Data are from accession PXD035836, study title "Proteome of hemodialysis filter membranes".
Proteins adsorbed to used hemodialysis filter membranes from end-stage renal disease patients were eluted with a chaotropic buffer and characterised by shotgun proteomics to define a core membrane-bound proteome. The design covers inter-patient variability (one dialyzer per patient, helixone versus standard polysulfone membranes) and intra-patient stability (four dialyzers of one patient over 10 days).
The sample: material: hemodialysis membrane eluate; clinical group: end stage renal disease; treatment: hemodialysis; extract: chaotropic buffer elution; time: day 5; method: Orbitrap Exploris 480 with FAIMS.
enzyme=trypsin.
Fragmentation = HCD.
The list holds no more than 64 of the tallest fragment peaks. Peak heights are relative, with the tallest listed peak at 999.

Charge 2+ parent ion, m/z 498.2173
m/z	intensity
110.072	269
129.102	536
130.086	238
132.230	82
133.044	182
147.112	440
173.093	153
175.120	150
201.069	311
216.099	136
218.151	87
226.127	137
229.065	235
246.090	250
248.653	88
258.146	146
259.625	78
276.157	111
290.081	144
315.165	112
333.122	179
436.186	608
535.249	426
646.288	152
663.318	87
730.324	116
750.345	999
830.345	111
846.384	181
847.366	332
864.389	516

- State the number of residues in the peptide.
  8 residues long.

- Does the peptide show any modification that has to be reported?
  Yep: carbamidomethylation on C6.

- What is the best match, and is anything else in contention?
  1. MNSQVC(+57.02)EK [99%]

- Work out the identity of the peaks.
  147.112 y1
276.157 y2
436.186 y3
535.249 y4
663.318 y5
750.345 y6
864.389 y7
246.090 b2
333.122 b3
129.102 y1-H2O
130.086 y1-NH3
258.146 y2-H2O
646.288 y5-NH3
846.384 y7-H2O
847.366 y7-NH3
229.065 b2-NH3
216.099 int SQ
290.081 int C(+57.02)E
315.165 int SQV
133.044 imm. C(cam)

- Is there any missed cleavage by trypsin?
  Missed sites: 0.

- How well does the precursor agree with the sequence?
  m/z (calc) = 498.2179; error = -1.2 ppm.

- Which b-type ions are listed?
  b2 and b3.